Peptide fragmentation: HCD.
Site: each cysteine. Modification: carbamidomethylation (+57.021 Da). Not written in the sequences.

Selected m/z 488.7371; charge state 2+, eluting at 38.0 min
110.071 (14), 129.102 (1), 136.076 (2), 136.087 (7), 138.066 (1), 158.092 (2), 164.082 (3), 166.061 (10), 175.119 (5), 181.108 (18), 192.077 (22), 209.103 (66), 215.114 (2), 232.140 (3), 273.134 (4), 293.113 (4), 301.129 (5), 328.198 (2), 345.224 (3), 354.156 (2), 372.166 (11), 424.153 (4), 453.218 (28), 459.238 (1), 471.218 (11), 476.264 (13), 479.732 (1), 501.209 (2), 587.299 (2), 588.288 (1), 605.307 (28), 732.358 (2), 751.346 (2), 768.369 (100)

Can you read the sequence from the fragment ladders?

Precursor m/z 488.7371, charge 2+, neutral mass 975.460 Da.

Here is the y series, read from the C-terminus and starting from water plus a proton (19.018):
y1 175.119: +156.101 = R
y2 232.140: +57.021 = G
y3 345.224: +113.084 = L/I
y4 476.264: +131.040 = M
y5 605.307: +129.043 = E
y6 768.369: +163.062 = Y
Taking the last y ion from MH+ leaves 208.10 = a gap that may be A + H (this step gives no order)

b ladder as read from the N-terminus, with a proton (1.007) as the base:
b2 209.103: +208.096 = a gap that may be A + H (this step gives no order)
b3 372.166: +163.063 = Y
b4 501.209: +129.043 = E

These steps get as far as <208.096>YEMLGR, leaving the gaps open. Leu and Ile weigh the same, so both are written L.

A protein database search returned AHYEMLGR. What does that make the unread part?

AH accounts for the 208.096 gap (calc. 208.096).
Whole peptide: calculated 975.460 Da, measured 975.460.

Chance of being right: 0.99
Assignments:
y1: 175.119
y2: 232.140
y3: 345.224
y4: 476.264
y5: 605.307
y6: 768.369
y7++: 453.218
b2: 209.103
b3: 372.166
b4: 501.209
y1-NH3: 158.092
y2-NH3: 215.114
y3-NH3: 328.198
y4-NH3: 459.238
y5-H2O: 587.299
y6-NH3: 751.346
b3-H2O: 354.156
a2: 181.108
p-H2O++: 479.732
internal HY-CO: 273.134
internal YE: 293.113
internal HY: 301.129
internal YEM: 424.153
H immonium: 110.071
Y immonium: 136.076